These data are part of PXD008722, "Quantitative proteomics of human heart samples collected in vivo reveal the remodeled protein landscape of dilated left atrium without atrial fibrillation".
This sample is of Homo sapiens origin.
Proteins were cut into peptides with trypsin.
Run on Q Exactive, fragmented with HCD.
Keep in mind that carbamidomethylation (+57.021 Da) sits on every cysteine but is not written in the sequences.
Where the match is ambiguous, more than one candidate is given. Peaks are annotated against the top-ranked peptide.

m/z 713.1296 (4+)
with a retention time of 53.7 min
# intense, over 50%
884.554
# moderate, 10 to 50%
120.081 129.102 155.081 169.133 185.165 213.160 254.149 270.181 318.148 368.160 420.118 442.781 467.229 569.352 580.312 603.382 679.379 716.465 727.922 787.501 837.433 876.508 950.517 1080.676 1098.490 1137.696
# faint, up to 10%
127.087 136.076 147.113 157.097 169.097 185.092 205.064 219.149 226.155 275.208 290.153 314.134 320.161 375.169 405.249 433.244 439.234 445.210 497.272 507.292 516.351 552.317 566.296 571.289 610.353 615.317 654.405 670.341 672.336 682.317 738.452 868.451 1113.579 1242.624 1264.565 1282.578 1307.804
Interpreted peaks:
- 147.113: y1
- 275.208: y2
- 516.351: y5
- 603.382: y6
- 716.465: y7
- 787.501: y8
- 884.554: y9
- 442.781: y9++
- 1080.676: y11
- 1137.696: y12
- 569.352: y12++
- 1307.804: y14
- 654.405: y14++
- 727.922: y15++
- 876.508: y18++
- 213.160: b2
- 270.181: b3
- 433.244: b4
- 580.312: b5
- 679.379: b6
- 1098.490: b10
- 1282.578: b12
- 129.102: y1-H2O
- 1264.565: b12-H2O
- 185.165: a2
- 405.249: a4
- 552.317: a5
- 127.087: internal GP-CO
- 155.081: internal GP
- 157.097: internal VG
- 169.097: internal PA
- 185.092: internal PS
- 205.064: internal M[Oxidation]G
- 254.149: internal GPV
- 318.148: internal IM[Oxidation]G
- 320.161: internal VGY
- 368.160: internal GYF
- 375.169: internal M[Oxidation]GIG
- 420.118: internal SGCD
- 445.210: internal PSIM[Oxidation]
- 467.229: internal VGYF
- 497.272: internal PAISGA
- 615.317: internal PSIM[Oxidation]GI
- 120.081: imm(F)
- 136.076: imm(Y)
Putative IDs:
1. IVGYFVSGCDPSIM[Oxidation]GIGPVPAISGALKK: 99%
Formula: C129H209N31O37S2; Intensity explained: 82%; Bond coverage: 18 of 27; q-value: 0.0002; Protein: 3-ketoacyl-CoA thiolase, mitochondrial (ACAA2, P42765); Species: Homo sapiens; Order not shown by the fragments: I1-V2, S7-D10, P11-S12, G15-I16, P18-V19, G24-L26